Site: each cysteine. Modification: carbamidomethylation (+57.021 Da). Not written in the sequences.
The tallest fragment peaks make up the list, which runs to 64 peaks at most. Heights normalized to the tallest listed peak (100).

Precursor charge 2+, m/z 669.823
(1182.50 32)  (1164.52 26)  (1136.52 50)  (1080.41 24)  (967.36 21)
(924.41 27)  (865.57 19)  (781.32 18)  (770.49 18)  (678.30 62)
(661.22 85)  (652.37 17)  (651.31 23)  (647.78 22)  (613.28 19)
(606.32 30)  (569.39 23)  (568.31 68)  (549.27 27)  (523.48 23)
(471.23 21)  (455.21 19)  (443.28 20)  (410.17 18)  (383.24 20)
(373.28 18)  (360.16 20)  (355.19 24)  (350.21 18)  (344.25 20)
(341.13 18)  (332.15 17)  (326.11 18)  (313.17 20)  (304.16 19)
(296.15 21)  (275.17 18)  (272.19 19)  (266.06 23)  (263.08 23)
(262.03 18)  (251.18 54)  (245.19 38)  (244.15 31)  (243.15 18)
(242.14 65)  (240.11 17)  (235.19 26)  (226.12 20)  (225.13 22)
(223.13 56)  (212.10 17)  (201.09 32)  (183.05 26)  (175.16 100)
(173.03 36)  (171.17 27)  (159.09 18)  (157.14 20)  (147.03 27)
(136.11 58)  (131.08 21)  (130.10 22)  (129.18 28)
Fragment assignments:
175.16  y1 +R
304.16  y2 +E
549.27  y9++
613.28  y10++ +Q
242.14  b2 +LQ
355.19  b3 +I
678.30  b5 +WD[+21.9819]
1164.52  b10
157.14  y1-H2O
471.23  y4-H2O
781.32  y7-NH3
967.36  y8-NH3
1080.41  y9-NH3
225.13  b2-NH3
159.09  immonium W
ID: LQIWDTAGQER + a sodium ion in place of a proton (+21.982 Da) (site open)
Confidence in the match: leaning, 70%
Not ruled out: LQLWDTAGQER with a sodium ion in place of a proton (+21.982 Da) (unlocalised), doubtful, 15%; something else, doubtful, 15%
Precursor neutral mass: 1337.631 Da

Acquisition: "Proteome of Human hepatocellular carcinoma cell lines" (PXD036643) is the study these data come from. Biological source: Homo sapiens. The protein sample was treated with trypsin for digestion. MS2 spectra: HCD, acquired on Q Exactive HF. Fragment masses are of low resolution, good to about 0.5 m/z.